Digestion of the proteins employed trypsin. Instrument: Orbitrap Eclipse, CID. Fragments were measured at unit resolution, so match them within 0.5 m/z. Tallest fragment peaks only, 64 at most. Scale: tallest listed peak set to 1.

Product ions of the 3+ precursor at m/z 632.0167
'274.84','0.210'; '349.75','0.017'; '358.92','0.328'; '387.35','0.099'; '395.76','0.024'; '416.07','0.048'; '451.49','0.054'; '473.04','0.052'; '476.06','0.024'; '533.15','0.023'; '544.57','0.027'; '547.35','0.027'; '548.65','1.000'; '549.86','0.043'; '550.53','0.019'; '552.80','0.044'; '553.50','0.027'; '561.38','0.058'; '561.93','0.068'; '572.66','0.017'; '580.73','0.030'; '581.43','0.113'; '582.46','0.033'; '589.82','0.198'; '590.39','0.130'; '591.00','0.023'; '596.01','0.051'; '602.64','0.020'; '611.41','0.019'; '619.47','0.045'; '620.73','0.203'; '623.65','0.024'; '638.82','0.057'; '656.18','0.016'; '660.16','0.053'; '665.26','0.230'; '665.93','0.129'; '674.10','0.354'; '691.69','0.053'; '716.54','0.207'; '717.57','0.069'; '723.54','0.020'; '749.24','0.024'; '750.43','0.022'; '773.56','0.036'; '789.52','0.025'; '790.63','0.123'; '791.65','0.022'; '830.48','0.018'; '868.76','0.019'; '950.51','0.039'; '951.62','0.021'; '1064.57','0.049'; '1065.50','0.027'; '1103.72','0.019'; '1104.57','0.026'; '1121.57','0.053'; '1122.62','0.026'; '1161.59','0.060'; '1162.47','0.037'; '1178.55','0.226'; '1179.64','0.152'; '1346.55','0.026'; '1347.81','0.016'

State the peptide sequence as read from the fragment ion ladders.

The precursor appears at m/z 632.0167 with charge 3+; its neutral mass is 1893.028 Da.

y series, reading in from the C-terminus, initial value water plus a proton (19.018):
y1 451.49: +432.47 = K(+304.21)
y2 548.65: +97.16 = P
y3 619.47: +70.82 = A
y4 716.54: +97.07 = P
y5 773.56: +57.02 = G
What is left from the last y ion to MH+: 1120.48 = a gap, left open

b series read N-terminus first; origin at a proton (1.007):
b? 691.69: +690.68 = a gap, left open
b? 790.63: +98.94 = V
b? 950.51: +159.88 = C(+57.02)
b? 1064.57: +114.06 = N
b? 1121.57: +57.00 = G
b? 1178.55: +56.98 = G

These singly charged ions give only part of the sequence: (690.68 Da)VC[+57.0215]NGGPAPK[+304.2071].

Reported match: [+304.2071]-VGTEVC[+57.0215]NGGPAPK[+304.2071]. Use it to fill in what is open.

- [+304.2071]-VGTE: calculated 690.387, observed 690.68
Whole peptide: calculated 1893.028 Da, measured 1893.028.

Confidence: very strong, 99%
Fragment assignments: 548.65 (y2); 674.10 (b11^2); 358.92 (y4^2); 665.26 (b11-H2O^2); 1178.55 (b9); 274.84 (y2^2); 716.54 (y4); 589.82 (b9^2); 1179.64 (b9 isotope); 790.63 (b5); 387.35 (y5^2); 561.38 (b8^2); 451.49 (y1); 1121.57 (b8); 691.69 (b4); 473.04 (y7^2); 1064.57 (b7); 416.07 (y6^2); 619.47 (y3); 950.51 (b6); 773.56 (y5); 1065.50 (b7 isotope); 1122.62 (b8 isotope); 476.06 (b6^2); 533.15 (b7^2); 791.65 (b5 isotope); 951.62 (b6 isotope)